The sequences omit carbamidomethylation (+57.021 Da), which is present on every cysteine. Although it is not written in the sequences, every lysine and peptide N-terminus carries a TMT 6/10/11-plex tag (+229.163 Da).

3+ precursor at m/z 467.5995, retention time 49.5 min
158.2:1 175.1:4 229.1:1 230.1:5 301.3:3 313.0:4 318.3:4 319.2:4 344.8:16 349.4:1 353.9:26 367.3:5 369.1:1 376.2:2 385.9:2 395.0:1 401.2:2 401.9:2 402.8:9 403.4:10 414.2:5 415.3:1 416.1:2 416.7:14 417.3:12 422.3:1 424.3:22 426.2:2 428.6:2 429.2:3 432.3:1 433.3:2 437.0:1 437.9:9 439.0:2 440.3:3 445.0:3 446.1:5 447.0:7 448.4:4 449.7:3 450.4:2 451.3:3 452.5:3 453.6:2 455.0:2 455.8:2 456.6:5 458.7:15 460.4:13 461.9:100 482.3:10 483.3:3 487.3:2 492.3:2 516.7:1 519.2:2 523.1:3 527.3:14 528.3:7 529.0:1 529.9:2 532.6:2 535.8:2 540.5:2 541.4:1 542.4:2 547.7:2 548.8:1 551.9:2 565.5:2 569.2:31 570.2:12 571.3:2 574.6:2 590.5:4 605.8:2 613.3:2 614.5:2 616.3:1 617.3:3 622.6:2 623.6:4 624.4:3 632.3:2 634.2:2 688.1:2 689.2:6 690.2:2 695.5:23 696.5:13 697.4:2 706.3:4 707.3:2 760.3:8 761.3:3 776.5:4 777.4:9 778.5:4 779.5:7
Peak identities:
mz,ion
175.1,y1
319.2,y3
344.8,y6-H2O^2+
353.9,y6^2+
414.2,b2
415.3,b2 13C
416.7,b6^2+
437.9,y8^2+
460.4,b7^2+
461.9,precursor-H2O^3+
482.3,y4
483.3,y4 13C
527.3,b3
569.2,y5
570.2,y5 13C
695.5,b5
696.5,b5 13C
706.3,y6
707.3,y6 13C
760.3,y7-NH3
761.3,y7-NH3 13C
777.4,y7
778.5,y7 13C
Candidate sequences:
  LALPAHSYSGR [0.99]
Mods: only the fixed ones | Monoisotopic mass: 1399.7775 Da | Precursor mass error: -0.6 ppm | From protein: Vitronectin (VTN, P04004) | Species: Homo sapiens | Precursor neutral mass: 1399.777 Da | Cleavage: one end was not made by the enzyme | Residues the ladder does not order: L1-A2, S9-G10

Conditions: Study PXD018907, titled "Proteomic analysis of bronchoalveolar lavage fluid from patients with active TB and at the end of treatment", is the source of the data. The sample is from Homo sapiens. Conditions of this sample: material: bronchoalveolar lavage fluid supernatant; mixed groups: active TB pretreatment and end of treatment in one TMT set; extract: albumin and IgG depleted, C18 StageTip fractionated peptides; fraction: fraction 6. Proteins were proteolysed with trypsin. Spectra were recorded on Orbitrap Fusion Lumos using CID fragmentation. Expect fragment mass errors of up to 0.5 m/z.